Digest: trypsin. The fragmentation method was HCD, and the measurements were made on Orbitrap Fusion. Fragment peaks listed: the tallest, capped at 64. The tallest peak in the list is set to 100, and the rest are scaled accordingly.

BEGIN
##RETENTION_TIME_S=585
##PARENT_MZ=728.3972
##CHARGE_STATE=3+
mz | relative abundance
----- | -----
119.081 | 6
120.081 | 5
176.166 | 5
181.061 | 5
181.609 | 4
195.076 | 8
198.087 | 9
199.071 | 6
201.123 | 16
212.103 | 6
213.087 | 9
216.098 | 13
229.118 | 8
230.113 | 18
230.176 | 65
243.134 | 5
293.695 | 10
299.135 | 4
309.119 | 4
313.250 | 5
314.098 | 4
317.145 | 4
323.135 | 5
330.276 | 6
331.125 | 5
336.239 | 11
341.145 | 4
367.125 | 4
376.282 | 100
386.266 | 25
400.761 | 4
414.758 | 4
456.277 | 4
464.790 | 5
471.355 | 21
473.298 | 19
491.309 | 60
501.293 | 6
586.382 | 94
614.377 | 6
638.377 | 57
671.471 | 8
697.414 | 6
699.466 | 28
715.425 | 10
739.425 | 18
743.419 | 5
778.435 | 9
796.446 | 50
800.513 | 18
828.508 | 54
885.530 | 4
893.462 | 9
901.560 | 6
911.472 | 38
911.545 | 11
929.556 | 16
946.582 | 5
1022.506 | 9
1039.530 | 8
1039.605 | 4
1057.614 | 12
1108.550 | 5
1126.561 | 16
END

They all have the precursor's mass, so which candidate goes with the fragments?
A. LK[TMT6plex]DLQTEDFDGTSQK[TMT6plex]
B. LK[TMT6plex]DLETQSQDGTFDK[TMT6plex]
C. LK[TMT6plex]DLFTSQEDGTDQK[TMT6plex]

B; LK[TMT6plex]DLETQSQDGTFDK[TMT6plex]. b and y ions with a match: 8 for A, 16 for B and 5 for C.

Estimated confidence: near certain, 99%
Assigned peaks: 376.282 = y1; 491.309 = y2; 638.377 = y3; 739.425 = y4; 796.446 = y5; 911.472 = y6; 1039.530 = y7; 1126.561 = y8; 471.355 = b2; 586.382 = b3; 293.695 = b3++; 699.466 = b4; 828.508 = b5; 414.758 = b5++; 929.556 = b6; 1057.614 = b7; 473.298 = y2-H2O; 778.435 = y5-H2O; 893.462 = y6-H2O; 1022.506 = y7-NH3; 1108.550 = y8-H2O; 911.545 = b6-H2O; 456.277 = b6-H2O++; 1039.605 = b7-H2O; 671.471 = a4; 800.513 = a5; 901.560 = a6; 198.087 = internal-QS-H2O; 201.123 = internal-DL-CO; 212.103 = internal-TQ-H2O; 216.098 = internal-QS; 229.118 = internal-DL; 230.113 = internal-TQ; 243.134 = internal-LE; 299.135 = internal-TQS-H2O; 317.145 = internal-TQS; 331.125 = internal-SQD; 715.425 = internal-K[TMT6plex]DLE; 120.081 = imm. F